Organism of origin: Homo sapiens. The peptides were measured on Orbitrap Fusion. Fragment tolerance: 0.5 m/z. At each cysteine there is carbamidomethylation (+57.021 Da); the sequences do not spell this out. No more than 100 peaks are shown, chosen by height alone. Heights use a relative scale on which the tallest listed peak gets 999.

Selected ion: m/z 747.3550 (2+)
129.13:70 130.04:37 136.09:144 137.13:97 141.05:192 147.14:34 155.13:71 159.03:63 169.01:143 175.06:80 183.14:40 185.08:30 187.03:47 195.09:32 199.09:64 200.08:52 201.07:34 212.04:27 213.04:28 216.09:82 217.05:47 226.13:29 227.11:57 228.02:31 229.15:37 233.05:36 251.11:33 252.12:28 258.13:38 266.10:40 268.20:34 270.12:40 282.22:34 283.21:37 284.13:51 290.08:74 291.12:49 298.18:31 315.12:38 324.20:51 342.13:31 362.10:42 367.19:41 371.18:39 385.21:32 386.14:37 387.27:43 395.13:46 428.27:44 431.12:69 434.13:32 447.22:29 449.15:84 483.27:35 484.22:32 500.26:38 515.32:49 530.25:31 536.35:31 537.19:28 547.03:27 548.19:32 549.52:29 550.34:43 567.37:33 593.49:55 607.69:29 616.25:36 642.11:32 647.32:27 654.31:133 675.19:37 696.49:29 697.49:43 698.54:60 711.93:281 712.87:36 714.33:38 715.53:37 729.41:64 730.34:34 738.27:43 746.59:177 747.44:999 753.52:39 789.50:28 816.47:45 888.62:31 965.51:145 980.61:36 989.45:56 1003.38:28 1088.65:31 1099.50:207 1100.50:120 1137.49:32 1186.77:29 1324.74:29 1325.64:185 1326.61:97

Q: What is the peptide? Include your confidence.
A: APPEPADSLTEACK(+8), very strong, 99%

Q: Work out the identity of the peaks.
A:
- a2, 141.05
- y1, 155.13
- b2, 169.01
- b3, 266.10
- y2-NH3, 298.18
- y2, 315.12
- a4, 367.19
- y3, 386.14
- b4, 395.13
- y4, 515.32
- y10 2+, 550.34
- y5, 616.25
- y12-H2O 2+, 654.31
- y13 2+, 711.93
- y6, 729.41
- y6 isotope, 730.34
- p-H2O 2+, 738.27
- y7, 816.47
- y10, 1099.50
- y10 isotope, 1100.50
- y12, 1325.64
- y12 isotope, 1326.61